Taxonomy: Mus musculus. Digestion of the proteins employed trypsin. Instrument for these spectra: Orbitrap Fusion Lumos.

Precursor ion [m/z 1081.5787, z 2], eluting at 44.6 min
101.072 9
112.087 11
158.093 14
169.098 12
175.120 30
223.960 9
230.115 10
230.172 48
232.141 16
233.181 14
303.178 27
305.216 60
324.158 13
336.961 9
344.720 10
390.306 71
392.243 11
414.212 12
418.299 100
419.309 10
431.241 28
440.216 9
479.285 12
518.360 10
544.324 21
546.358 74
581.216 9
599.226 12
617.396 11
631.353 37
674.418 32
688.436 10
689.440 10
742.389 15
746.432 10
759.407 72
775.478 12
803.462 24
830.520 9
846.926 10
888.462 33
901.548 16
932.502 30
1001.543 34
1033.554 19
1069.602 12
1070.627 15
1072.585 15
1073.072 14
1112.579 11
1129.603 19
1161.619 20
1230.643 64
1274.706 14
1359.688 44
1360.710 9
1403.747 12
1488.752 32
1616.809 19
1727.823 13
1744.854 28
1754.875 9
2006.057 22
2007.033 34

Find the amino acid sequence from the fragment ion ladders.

The precursor is at m/z 1081.5787, its charge is 2+, and its neutral mass is 2161.143 Da.

y series, read from the C-terminus, beginning at water plus a proton (19.018):
y1 175.120: +156.102 = R
y2 232.141: +57.021 = G
y3 303.178: +71.037 = A
y4 431.241: +128.063 = Q
y5 544.324: +113.083 = L/I
y6 631.353: +87.029 = S
y7 759.407: +128.054 = Q
y8 888.462: +129.055 = E
y9 1001.543: +113.081 = L/I
y10 1129.603: +128.060 = Q
y11 1230.643: +101.040 = T
y12 1359.688: +129.045 = E
y14 1616.809: +257.121 = a gap (could be A + W, or E + Q, in either order)
y15 1744.854: +128.045 = Q
The whole peptide (MH+) lies 417.30 above the last y ion, matching L/I with the terminal +304.21

b-ion series, N-terminus onward, starting at 1.007 (a proton):
b1 418.299: +417.292 = L/I with the terminal +304.21
b2 546.358: +128.059 = Q
b3 674.418: +128.060 = Q
b4 803.462: +129.044 = E
b5 932.502: +129.040 = E
b6 1033.554: +101.052 = T
b7 1161.619: +128.065 = Q
b8 1274.706: +113.087 = L/I
b9 1403.747: +129.041 = E

The peptide assignment is (tmtpro)-LQQEETQLEQSIQAGR, for which the calculated mass is 2161.130 Da. The masses do not tell L from I, so that choice is not read from the ladders.

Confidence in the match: firm, 99%
Assignments:
Imm-Q: 101.072
Imm-R-NH3: 112.087
y1-NH3: 158.093
y1: 175.120
internal-TQ: 230.115
y2: 232.141
y3: 303.178
intact tag: 305.216
a1: 390.306
y4-NH3: 414.212
b1: 418.299
y4: 431.241
a2: 518.360
y5: 544.324
b2: 546.358
y6: 631.353
b3: 674.418
y7-NH3: 742.389
y7: 759.407
b4: 803.462
y8: 888.462
b5: 932.502
y9: 1001.543
b6: 1033.554
prec-H2O 2+: 1072.585
prec-NH3 2+: 1073.072
y10-NH3: 1112.579
y10: 1129.603
b7: 1161.619
y11: 1230.643
b8: 1274.706
y12: 1359.688
b9: 1403.747
y13: 1488.752
y14: 1616.809
y15-NH3: 1727.823
y15: 1744.854